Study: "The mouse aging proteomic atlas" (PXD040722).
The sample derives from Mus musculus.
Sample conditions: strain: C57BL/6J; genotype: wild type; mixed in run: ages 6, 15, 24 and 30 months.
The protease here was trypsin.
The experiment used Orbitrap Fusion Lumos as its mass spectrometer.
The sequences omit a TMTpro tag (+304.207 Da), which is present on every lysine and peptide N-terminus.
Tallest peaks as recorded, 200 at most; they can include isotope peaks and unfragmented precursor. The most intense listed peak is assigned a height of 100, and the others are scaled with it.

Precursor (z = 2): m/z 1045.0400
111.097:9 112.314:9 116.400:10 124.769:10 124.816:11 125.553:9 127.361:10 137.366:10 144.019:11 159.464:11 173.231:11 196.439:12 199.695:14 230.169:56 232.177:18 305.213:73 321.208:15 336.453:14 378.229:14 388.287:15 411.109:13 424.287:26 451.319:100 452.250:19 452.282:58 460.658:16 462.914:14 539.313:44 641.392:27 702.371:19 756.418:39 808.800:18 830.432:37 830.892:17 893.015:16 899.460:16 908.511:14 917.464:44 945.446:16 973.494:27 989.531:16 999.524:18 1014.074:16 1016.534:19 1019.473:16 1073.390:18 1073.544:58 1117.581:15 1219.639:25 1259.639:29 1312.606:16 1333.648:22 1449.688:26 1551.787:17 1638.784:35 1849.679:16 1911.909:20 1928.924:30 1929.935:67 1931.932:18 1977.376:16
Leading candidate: FSYQSVTTDDW[Trp->Kynurenin]K
Probability: 90%
Lower-ranked matches: nothing close
Error: -0.3 ppm; Source protein: Leukotriene A-4 hydrolase (Lta4h, P24527); Observed mass: 2088.065 Da; Stretches of unproven order: T8-D9
Interpreted peaks: 451.319: y1+, 641.392: y2+, 756.418: y3+, 1073.544: y6+, 1259.639: y8+, 452.282: b1+, 539.313: b2+, 702.371: b3+, 830.432: b4+, 917.464: b5+, 1016.534: b6+, 1117.581: b7+, 1333.648: b9+, 899.460: b5-H2O+, 424.287: a1+, 305.213: intact tag